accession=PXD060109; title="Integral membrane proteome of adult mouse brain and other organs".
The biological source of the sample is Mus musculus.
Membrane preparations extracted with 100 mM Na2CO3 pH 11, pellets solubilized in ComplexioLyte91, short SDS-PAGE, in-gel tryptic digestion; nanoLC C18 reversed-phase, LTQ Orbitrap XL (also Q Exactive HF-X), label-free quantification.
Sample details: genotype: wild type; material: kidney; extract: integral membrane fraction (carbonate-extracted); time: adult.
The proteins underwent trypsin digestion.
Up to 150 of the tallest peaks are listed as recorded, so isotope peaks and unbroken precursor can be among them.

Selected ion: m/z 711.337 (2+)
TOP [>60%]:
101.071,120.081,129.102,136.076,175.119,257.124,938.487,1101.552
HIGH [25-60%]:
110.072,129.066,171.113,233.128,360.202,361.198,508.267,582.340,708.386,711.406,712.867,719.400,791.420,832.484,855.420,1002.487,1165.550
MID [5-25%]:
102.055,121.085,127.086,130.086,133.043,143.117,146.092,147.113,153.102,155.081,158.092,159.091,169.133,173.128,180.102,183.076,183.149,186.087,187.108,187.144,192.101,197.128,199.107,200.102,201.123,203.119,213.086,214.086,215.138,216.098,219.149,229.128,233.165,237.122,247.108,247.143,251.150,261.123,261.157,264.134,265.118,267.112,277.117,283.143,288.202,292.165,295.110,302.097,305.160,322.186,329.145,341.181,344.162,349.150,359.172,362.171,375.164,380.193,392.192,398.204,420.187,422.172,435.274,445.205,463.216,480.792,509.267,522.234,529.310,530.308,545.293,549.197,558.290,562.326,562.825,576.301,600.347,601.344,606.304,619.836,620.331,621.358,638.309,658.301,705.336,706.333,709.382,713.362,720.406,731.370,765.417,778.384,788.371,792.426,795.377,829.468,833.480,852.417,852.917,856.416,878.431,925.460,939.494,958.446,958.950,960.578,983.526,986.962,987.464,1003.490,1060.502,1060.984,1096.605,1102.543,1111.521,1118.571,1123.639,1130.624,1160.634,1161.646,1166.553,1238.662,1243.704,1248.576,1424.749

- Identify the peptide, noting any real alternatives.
  AGQYFM(+15.99)SIFWR
Posterior probability: 0.99

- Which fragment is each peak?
  y1 +R	175.12
y2 +W	361.20
y3 +F	508.27
y4 +I	621.36
y5 +S	708.39
y6 +M(+15.99)	855.42
y7 +F	1002.49
y8 +Y	1165.55
b2 +AG	129.07
b3 +Q	257.12
b4 +Y	420.19
y1-NH3	158.09
y6-CH4SO	791.42
y7-CH4SO	938.49
y8-CH4SO	1101.55
y9-H2O 2+	638.31
a2	101.07
a3	229.13
a4	392.19
internal GQY	349.15
immonium F	120.08
immonium Y	136.08
immonium W	159.09
immonium F isotope	121.09
y3 isotope	509.27
y5 isotope	709.38
y6-CH4SO isotope	792.43
y6 isotope	856.42
y7-CH4SO isotope	939.49
y7 isotope	1003.49
y8 isotope	1166.55